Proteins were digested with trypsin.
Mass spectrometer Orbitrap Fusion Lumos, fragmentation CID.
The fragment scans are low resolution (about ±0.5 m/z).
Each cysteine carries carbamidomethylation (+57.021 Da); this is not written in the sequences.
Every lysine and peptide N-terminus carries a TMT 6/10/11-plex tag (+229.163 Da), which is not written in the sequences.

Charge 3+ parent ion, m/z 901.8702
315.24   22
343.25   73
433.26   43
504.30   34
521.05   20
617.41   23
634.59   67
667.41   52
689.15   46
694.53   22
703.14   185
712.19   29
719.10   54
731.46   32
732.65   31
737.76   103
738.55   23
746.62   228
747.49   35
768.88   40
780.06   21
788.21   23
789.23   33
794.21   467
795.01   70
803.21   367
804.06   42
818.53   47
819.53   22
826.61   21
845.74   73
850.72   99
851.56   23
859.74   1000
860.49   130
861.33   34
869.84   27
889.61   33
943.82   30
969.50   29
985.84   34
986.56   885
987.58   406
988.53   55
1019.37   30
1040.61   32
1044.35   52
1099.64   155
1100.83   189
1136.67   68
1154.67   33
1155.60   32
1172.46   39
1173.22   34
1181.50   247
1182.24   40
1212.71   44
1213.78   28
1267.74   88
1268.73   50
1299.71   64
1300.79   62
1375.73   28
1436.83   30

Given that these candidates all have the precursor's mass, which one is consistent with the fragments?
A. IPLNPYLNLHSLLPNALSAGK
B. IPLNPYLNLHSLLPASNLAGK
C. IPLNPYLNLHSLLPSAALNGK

The peptide is IPLNPYLNLHSLLPASNLAGK (B). For the b and y ions, the match counts are 21 for A, 26 for B and 20 for C.

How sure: confident
Identified fragments: y2 (433.26); y3 (504.30); y4 (617.41); y5 (731.46); y6 (818.53); y8 (986.56); y9 (1099.64); y10 (1212.71); y11 (1299.71); y12 (1436.83); y12^2 (719.10); y20^2 (1181.50); b1 (343.25); b4 (667.41); b7 (1040.61); b8 (1154.67); b9 (1267.74); b10^2 (703.14); b11^2 (746.62); b12^2 (803.21); b13^2 (859.74); b18^2 (1100.83); y8-17 (969.50); b12-18^2 (794.21); b13-18^2 (850.72); a1 (315.24); b11-18^2 or b11-17^2 (737.76); y6 isotope (819.53); y8 isotope (987.58); y10 isotope (1213.78); b9 isotope (1268.73); y11 isotope (1300.79)